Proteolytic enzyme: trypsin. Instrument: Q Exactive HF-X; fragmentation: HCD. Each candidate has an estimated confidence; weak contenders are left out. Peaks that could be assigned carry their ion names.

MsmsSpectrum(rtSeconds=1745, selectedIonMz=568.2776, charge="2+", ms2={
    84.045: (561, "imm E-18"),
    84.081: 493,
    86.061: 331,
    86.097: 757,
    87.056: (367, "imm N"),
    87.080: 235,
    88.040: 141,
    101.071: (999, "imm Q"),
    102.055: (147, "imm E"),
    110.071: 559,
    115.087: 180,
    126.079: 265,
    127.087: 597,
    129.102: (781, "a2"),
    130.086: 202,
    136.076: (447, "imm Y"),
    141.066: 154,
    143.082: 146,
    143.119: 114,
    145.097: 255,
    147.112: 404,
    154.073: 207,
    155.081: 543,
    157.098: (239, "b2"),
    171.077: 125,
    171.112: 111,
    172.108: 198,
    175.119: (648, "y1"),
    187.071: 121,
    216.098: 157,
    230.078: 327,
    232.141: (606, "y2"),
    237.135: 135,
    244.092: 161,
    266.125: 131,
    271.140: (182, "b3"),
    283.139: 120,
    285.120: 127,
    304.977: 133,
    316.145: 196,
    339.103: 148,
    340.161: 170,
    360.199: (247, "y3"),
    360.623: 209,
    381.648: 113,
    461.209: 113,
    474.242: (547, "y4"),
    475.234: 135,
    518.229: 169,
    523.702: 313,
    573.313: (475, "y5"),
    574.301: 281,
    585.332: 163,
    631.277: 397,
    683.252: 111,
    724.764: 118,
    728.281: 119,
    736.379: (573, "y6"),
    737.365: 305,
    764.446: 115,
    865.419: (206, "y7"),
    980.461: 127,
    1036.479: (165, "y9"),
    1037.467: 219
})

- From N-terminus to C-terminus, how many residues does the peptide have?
  Length: 10 residues.

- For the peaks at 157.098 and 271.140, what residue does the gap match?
  The two peaks differ by 114.042; this matches asparagine (N), residue mass 114.043.

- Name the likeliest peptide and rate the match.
  VGNEYVNQGR (high)